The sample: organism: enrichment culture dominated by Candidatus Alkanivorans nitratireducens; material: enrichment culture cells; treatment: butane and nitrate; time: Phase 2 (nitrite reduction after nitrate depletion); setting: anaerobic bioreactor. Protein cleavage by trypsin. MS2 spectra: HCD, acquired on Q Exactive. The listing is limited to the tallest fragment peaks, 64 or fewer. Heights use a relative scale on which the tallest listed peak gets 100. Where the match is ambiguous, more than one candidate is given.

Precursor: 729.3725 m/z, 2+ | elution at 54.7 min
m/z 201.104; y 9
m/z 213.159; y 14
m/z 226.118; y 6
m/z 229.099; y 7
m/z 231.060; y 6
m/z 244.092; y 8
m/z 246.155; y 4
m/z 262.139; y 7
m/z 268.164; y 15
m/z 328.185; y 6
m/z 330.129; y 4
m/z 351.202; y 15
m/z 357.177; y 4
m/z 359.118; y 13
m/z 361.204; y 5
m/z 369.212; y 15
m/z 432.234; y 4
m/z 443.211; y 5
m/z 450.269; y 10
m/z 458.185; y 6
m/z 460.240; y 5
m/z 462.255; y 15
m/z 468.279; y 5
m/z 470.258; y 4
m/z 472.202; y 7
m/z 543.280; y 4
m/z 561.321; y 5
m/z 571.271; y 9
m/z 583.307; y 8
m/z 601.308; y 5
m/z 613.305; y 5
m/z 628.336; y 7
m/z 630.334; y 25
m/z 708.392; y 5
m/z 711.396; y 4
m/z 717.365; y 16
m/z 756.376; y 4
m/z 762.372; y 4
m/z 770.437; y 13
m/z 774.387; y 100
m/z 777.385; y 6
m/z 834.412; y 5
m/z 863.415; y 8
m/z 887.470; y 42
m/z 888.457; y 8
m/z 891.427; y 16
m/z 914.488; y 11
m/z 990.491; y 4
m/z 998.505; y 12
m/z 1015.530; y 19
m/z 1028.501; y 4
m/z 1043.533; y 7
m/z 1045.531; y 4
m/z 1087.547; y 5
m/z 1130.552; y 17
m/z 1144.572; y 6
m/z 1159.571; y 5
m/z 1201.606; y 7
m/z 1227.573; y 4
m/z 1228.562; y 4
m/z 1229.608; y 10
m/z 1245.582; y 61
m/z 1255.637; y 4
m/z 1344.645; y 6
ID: IVDDQIGSPTWAR
Confidence: very high
Molecular formula: C64H100N18O21
Theoretical neutral mass: 1456.7310 Da
Error: -0.4 ppm
Cleavages seen: 10 of 12
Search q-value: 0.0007
Observed mass: 1456.730 Da
Marked peaks: [(246.155, "y(2) +AR"), (432.234, "y(3) +W"), (630.334, "y(5) +PT"), (717.365, "y(6) +S"), (774.387, "y(7) +G"), (887.470, "y(8) +I"), (1015.530, "y(9) +Q"), (1130.552, "y(10) +D"), (1245.582, "y(11) +D"), (1344.645, "y(12) +V"), (213.159, "b(2) +IV"), (328.185, "b(3) +D"), (443.211, "b(4) +D"), (571.271, "b(5) +Q"), (613.305, "y(5)-NH3"), (756.376, "y(7)-H2O"), (998.505, "y(9)-NH3"), (1227.573, "y(11)-H2O"), (1228.562, "y(11)-NH3"), (231.060, "internal DD"), (244.092, "internal DQ"), (330.129, "internal VDD"), (357.177, "internal DQI"), (359.118, "internal DDQ"), (458.185, "internal VDDQ"), (472.202, "internal DDQI")]